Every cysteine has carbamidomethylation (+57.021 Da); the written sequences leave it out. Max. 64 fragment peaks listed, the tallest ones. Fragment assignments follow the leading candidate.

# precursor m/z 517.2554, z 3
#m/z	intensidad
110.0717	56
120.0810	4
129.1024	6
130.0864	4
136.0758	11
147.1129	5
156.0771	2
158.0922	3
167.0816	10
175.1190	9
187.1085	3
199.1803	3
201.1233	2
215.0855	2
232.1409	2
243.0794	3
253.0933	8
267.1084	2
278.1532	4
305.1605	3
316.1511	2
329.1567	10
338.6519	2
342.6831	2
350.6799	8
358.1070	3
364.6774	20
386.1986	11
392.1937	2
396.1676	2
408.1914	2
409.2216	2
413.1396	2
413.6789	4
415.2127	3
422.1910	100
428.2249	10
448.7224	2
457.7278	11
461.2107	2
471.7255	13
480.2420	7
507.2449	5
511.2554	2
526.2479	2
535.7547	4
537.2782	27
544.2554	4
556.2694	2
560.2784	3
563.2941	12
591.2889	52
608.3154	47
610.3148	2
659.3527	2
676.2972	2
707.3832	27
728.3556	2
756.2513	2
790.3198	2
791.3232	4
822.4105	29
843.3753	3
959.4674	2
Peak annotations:
  175.12 y1 +R
  409.22 y3 +SF
  537.28 y5 +GA
  608.32 y6 +A
  707.38 y7 +V
  822.41 y8 +D
  959.47 y9 +H
  480.24 y9^2
  329.16 b3 +RGD
  428.22 b4 +V
  591.29 b5 +Y
  364.68 b6^2 +H
  843.38 b7 +D
  422.19 b7^2
  471.73 b8^2 +V
  507.24 b9^2 +A
  535.75 b10^2 +G
  158.09 y1-NH3
  305.16 y2-NH3
  392.19 y3-NH3
  156.08 b3-H2O^2
  413.68 b7-NH3^2
  563.29 a5
  511.26 parent-H2O^3
  253.09 internal HD
  110.07 immonium H
  120.08 immonium F
  136.08 immonium Y
Top candidate: RGDVYHDVAGASFR
How sure: high, 99%
Modified residues: none | Formula: C67H100N22O21 | Matched intensity: 79% | Cleavages seen: 10 of 13 | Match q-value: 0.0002 | Observed mass: 1548.744 Da | Stretches of unproven order: R1-D3, S12-F13

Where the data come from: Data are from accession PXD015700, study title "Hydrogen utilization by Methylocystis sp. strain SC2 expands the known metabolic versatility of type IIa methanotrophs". Derived from Methylocystis hydrogenophila. Sample conditions: strain: SC2; material: cells. Cleavage enzyme: trypsin. What were the spectra measured on? Q Exactive.